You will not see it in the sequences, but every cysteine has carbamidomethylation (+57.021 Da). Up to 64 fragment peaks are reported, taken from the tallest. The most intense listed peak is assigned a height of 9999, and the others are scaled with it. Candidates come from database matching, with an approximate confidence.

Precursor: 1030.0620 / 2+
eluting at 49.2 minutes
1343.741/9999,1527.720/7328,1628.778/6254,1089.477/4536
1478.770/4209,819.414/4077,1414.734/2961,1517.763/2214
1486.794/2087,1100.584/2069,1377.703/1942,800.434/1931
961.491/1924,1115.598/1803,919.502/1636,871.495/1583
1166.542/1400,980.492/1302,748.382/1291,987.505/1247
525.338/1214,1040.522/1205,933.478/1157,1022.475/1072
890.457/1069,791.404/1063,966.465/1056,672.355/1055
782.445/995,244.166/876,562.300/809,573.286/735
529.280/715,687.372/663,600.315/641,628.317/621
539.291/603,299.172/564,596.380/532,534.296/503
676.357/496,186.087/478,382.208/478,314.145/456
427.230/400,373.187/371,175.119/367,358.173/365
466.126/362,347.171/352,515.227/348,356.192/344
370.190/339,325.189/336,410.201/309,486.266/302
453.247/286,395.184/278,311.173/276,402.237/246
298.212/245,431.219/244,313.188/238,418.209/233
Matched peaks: y2+ +PK at 244.166, y5+ +PAL at 525.338, y6+ +A at 596.380, y7+ +W at 782.445, y8+ +H at 919.502, y12+ at 1343.741, b2+ +NA at 186.087, b3+ +I at 299.172, b4+ +G at 356.192, b5+ +A at 427.230, b5-NH3+ at 410.201, b7-NH3+ at 628.317, b15-NH3+ at 1517.763, int AIGA at 313.188, int GAFA at 347.171, int HWA at 395.184, int PDVIH at 562.300
Proposed sequence: NAIGAFAAPDVIHWAPALPK - very strong
Elemental formula: C98H147N25O24
Calculated monoisotopic mass: 2058.1051 Da
Intensity explained: 25%
Bonds covered: 10 of 19
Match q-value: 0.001
From protein: acetate--CoA ligase (PPAR00522_LOCUS4453, A0A7S0USG9)

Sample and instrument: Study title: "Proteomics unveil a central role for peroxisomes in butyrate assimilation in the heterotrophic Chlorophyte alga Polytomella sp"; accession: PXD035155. The sample under study is from Polytomella sp. SAG 198.80. Sample details: strain: SAG 198.80; material: cells; medium: HBP medium with butyrate (1 gC/L); time: exponential growth phase. The digesting enzyme was trypsin. What were the spectra measured on? Q Exactive HF.